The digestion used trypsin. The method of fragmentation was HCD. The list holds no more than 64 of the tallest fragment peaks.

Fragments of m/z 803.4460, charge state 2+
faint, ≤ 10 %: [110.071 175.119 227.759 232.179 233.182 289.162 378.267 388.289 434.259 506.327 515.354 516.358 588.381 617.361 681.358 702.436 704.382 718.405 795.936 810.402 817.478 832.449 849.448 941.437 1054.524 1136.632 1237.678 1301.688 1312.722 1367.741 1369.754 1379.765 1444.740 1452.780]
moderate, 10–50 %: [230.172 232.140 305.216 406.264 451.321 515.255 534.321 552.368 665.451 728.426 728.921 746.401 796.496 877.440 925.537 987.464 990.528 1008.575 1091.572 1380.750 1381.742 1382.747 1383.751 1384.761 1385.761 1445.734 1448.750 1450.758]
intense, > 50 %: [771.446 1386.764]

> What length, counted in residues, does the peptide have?
It has 8 residues.

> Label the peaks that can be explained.
451.321 [y1 +K[TMTpro]], 552.368 [y2 +T], 665.451 [y3 +L], 796.496 [y4 +M], 925.537 [y5 +E], 406.264 [b1 +[TMTpro]-T], 534.321 [b2 +Q], 681.358 [b3 +M[Oxidation]], 810.402 [b4 +E], 941.437 [b5 +M], 1054.524 [b6 +L], 1008.575 [y6-CH4SO], 1136.632 [y7-CH4SO], 617.361 [b3-CH4SO], 746.401 [b4-CH4SO], 877.440 [b5-CH4SO], 990.528 [b6-CH4SO], 1091.572 [b7-CH4SO], 378.267 [a1], 506.327 [a2], 771.446 [parent-CH4SO++], 305.216 [whole tag]

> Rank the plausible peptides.
1. [TMTpro]-TQM[Oxidation]EMLTK[TMTpro] [99%]

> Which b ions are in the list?
b1, b2, b3, b4, b5 and b6.

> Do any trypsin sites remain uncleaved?
It has none.

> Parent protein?
DNA repair protein RAD50 (RAD50, Q92878), residues 536 to 543.